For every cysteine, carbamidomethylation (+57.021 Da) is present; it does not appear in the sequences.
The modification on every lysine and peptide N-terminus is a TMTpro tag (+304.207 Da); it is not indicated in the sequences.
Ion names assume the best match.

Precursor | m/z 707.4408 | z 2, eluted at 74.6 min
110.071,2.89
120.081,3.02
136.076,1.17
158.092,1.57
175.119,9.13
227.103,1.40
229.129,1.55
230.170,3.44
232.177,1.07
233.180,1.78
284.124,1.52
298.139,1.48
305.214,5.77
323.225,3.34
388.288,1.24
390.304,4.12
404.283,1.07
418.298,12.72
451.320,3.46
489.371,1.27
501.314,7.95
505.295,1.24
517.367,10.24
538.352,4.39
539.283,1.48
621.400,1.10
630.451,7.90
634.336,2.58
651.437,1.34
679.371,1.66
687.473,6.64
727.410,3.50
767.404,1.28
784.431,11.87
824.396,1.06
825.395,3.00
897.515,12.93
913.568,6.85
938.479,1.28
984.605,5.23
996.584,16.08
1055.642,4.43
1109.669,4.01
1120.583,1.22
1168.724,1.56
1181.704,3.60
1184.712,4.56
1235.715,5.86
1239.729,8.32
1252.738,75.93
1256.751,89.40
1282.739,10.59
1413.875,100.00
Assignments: 175.119 is y1 +R, 501.314 is y5, 727.410 is y7 +PE, 784.431 is y8 +G, 897.515 is y9 +L, 996.584 is y10 +V, 418.298 is b1 +L, 517.367 is b2 +V, 630.451 is b3 +L, 687.473 is b4 +G, 913.568 is b6 +PE, 984.605 is b7 +A, 1055.642 is b8 +A, 1168.724 is b9 +L, 158.092 is y1-NH3, 229.129 is y2-NH3, 767.404 is y8-NH3, 390.304 is a1, 489.371 is a2, 1413.875 is prec, 284.124 is internal GPE, 298.139 is internal PEA, 305.214 is whole tag
Proposed peptide: LVLGPEAALAR (confidence 0.99)
Chemical formula: C58[13C]7H113N15[15N]2O17; Precursor mass error: -0.4 ppm; Bonds covered: 9 of 10; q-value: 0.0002; Organism: Rattus norvegicus; Neutral mass: 1412.867 Da; Stretches of unproven order: P5-E6

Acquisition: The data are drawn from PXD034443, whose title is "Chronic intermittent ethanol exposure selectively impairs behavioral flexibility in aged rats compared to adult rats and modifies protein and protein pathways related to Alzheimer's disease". Organism(s): Rattus norvegicus. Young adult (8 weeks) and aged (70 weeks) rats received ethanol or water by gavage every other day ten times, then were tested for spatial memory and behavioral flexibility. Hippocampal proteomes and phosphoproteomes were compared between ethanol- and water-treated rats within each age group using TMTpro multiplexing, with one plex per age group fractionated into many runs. Enzymatic digestion was performed using trypsin. Source instrument: Q Exactive HF.